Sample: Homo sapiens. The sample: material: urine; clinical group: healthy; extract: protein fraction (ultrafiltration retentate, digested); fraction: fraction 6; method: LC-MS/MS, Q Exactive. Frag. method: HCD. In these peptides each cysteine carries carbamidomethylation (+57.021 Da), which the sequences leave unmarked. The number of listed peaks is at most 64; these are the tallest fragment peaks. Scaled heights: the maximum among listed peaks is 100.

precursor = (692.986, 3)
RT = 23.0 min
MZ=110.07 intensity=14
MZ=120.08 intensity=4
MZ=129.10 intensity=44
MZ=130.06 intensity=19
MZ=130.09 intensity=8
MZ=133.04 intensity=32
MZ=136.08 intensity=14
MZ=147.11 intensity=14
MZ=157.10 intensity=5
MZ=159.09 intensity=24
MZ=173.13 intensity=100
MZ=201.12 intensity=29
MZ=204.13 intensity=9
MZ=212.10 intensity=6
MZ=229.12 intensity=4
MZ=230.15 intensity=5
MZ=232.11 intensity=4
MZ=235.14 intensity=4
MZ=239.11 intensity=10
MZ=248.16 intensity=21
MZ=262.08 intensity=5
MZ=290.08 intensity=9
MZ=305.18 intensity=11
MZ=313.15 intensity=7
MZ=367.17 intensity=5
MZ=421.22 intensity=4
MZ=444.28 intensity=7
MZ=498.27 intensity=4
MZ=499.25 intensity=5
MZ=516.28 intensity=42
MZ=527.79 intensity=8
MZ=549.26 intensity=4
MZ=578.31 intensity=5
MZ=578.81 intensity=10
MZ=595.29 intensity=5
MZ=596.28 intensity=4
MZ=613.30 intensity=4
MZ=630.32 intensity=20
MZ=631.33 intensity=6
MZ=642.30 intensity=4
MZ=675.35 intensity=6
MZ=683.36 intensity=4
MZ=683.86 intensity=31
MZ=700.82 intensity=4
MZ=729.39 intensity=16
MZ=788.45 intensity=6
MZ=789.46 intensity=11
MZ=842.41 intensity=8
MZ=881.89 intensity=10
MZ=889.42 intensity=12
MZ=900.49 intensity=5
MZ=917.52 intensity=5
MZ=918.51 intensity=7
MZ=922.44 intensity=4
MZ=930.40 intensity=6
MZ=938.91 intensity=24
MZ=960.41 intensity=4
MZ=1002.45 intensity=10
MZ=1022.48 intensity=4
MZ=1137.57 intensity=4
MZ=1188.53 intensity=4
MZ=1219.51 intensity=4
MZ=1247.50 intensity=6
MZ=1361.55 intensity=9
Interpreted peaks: 147.11 = y1 +K, 204.13 = y2 +G, 305.18 = y3 +T, 516.28 = y5 +PN, 630.32 = y6 +N, 729.39 = y7 +V, 889.42 = y8 +C, 881.89 = y15 2+, 938.91 = y16 2+ +N, 201.12 = b2 +SL, 842.41 = b8, 1002.45 = b9 +C, 129.10 = y1-H2O, 130.09 = y1-NH3, 498.27 = y5-H2O, 499.25 = y5-NH3, 613.30 = y6-NH3, 930.40 = y16-NH3 2+, 173.13 = a2, 212.10 = int. NP, 262.08 = int. EC-CO, 290.08 = int. EC, 313.15 = int. PNT, 133.04 = Imm-C(cam), 159.09 = Imm-W
Match: SLNGQRGECWCVNPNTGK
Match probability: 0.99
Bonds covered: 11 of 17
Order not shown by the fragments: S1-L2, G4-E8, P14-N15